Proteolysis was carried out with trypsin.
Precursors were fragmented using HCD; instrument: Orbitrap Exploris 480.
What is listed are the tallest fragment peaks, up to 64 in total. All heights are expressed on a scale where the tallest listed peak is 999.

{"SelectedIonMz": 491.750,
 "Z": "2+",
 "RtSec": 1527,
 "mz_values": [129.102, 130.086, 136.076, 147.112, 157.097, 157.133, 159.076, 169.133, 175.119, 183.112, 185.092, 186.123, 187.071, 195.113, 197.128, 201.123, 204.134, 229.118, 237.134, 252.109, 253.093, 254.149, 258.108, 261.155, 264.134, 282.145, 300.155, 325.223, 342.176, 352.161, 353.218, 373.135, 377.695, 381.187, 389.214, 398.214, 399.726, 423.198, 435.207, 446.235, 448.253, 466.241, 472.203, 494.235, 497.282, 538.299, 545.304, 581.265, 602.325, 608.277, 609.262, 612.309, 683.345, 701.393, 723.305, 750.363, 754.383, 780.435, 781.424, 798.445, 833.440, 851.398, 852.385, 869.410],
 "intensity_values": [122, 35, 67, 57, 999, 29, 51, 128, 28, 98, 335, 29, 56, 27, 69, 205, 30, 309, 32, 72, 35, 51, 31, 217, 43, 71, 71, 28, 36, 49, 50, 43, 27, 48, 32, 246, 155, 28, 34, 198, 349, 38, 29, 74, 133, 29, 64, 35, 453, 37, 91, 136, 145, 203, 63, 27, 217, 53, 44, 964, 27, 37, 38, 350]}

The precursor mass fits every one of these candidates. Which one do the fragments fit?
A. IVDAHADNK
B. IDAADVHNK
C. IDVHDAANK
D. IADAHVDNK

The peptide is IDAADVHNK (B). For the b and y ions, the match counts are 4 for A, 13 for B, 7 for C and 8 for D.

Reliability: 99%
Matched peaks:
- y1-H2O, 129.10
- y1-NH3, 130.09
- y1, 147.11
- a2, 201.12
- b2, 229.12
- internal-DAA, 258.11
- y2, 261.16
- b3-H2O, 282.15
- b3, 300.16
- y6²⁺, 342.18
- internal-DVH, 352.16
- internal-DAAD, 373.14
- y7²⁺, 377.70
- y3-NH3, 381.19
- y3, 398.21
- internal-ADVH, 423.20
- y8²⁺, 435.21
- y4, 497.28
- y5, 612.31
- y6, 683.35
- y7, 754.38
- y8-H2O, 851.40
- y8-NH3, 852.39
- y8, 869.41